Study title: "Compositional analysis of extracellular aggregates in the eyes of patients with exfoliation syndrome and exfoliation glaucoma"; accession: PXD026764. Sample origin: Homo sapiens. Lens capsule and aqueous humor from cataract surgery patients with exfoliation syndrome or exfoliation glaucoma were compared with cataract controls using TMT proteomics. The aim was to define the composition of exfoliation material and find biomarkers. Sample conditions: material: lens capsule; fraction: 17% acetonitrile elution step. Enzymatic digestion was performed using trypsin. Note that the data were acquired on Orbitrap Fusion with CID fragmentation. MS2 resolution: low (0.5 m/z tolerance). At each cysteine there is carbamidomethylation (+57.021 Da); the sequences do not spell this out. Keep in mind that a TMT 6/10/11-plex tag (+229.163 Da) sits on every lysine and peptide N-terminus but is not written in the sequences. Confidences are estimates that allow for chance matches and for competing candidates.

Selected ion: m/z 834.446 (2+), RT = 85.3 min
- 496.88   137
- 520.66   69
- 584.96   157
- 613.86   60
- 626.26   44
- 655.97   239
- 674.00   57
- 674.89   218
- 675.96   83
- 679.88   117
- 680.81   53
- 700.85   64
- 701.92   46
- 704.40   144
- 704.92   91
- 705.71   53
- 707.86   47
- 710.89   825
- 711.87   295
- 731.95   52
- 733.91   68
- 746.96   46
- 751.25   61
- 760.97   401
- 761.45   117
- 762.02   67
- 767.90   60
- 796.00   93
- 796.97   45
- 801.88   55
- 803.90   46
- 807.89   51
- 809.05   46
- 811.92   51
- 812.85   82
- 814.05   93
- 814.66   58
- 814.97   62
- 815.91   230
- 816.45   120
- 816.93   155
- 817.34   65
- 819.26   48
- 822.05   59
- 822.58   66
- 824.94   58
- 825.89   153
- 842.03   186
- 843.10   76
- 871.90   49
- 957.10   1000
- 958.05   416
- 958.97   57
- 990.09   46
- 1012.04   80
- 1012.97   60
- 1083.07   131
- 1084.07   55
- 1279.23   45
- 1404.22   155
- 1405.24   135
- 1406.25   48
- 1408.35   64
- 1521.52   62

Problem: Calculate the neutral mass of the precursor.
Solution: Taking the proton mass 1.00728 off the m/z and then multiplying by 2 gives 1666.877 Da.

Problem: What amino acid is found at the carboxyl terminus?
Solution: The residue is glutamine (Q).

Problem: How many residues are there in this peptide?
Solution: Peptide length = 12 residues.

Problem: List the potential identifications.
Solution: ELLAWDPPQELQ
Posterior probability: 0.99

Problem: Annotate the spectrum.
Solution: 613.86 -> y5, 710.89 -> y6 +P, 1012.04 -> y8 +WD, 1083.07 -> y9 +A, 584.96 -> b3 +ELL, 655.97 -> b4 +A, 842.03 -> b5 +W, 957.10 -> b6 +D, 1279.23 -> b9 +PPQ, 1408.35 -> b10 +E, 1521.52 -> b11 +L, 807.89 -> y7-H2O, 814.05 -> a5, 711.87 -> y6 M+1, 843.10 -> b5 M+1, 958.05 -> b6 M+1, 1012.97 -> y8 M+1, 1084.07 -> y9 M+1

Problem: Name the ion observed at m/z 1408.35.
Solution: The ion at m/z 1408.35 is b10, corresponding to the first 10 residues (ELLAWDPPQE), charge 1+.

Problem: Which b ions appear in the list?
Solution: b3, b4, b5, b6, b9, b10 and b11.